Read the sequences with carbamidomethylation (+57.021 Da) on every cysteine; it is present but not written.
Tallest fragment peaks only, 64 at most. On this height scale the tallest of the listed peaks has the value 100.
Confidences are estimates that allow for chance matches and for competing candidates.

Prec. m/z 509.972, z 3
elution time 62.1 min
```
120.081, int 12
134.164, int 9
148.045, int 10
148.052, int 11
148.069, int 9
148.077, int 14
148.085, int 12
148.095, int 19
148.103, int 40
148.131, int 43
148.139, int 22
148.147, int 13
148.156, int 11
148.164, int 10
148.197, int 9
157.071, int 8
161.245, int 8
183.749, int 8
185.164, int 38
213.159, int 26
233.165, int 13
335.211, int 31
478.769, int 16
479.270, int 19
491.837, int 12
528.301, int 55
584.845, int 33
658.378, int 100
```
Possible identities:
1. VLFIVATDLGRPAR (0.90)
Modified residues: none; Calculated monoisotopic mass: 1526.8933 Da; Bond coverage: 5 of 13; Protein: Protocadherin-16 (DCHS1, Q96JQ0); Position in protein: 2035-2048; Species: Homo sapiens; Neutral mass: 1526.894 Da
Marked peaks: 335.211 = y6++; 478.769 = y9++; 528.301 = y10++; 584.845 = y11++; 658.378 = y12++; 213.159 = b2; 185.164 = a2; 120.081 = imm F; 479.270 = y9++ iso1

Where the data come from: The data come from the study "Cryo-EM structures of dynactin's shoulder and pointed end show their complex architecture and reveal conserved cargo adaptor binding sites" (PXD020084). Species of origin: Homo sapiens. Conditions of this sample: run type: fraction series; material: purified dynactin complex from brain; treatment: BS3 crosslinking; dose: 1.5 mM BS3; time: 2 hours crosslinking at 4 °C; extract: strong cation exchange crosslink enrichment; fraction: SCX fractions 16-17. Digestion of the proteins employed trypsin. Measured on Orbitrap Fusion Lumos.